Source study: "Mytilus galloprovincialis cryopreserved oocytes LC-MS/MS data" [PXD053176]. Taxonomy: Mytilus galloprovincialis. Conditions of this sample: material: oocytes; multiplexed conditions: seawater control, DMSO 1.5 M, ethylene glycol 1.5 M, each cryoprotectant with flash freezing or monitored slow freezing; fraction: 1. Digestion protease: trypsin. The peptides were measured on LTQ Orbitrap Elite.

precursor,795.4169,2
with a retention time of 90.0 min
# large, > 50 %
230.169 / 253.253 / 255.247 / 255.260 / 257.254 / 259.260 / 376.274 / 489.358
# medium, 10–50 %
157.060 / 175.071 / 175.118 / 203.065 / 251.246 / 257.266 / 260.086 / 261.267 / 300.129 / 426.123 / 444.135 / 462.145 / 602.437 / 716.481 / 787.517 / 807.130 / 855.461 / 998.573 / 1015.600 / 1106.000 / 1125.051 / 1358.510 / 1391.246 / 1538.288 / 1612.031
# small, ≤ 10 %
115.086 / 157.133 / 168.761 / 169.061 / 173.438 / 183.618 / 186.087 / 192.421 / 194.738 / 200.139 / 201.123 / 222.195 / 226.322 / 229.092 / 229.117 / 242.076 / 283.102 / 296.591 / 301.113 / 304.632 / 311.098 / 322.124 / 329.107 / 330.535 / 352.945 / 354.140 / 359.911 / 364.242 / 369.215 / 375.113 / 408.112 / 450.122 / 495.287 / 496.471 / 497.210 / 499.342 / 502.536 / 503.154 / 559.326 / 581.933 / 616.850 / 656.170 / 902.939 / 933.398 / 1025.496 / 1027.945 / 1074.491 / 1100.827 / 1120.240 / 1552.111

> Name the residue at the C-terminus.
Lysine, K.

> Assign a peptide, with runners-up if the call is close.
SDGSDINNANIIK[TMT6plex] - 99%

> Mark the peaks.
175.071 -> a2 | 203.065 -> b2 | 230.169 -> intact tag | 242.076 -> b3-18 | 260.086 -> b3 | 300.129 -> NNA internal | 329.107 -> b4-18 | 375.113 -> DGSD internal | 376.274 -> y1 | 444.135 -> b5-18 | 462.145 -> b5 | 489.358 -> y2 | 602.437 -> y3 | 716.481 -> y4 | 787.517 -> y5 | 998.573 -> y7-17 | 1015.600 -> y7

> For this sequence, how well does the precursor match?
Against the calculated m/z of 795.4203, the error is -4.2 ppm.

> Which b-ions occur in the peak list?
b2, b3 and b5.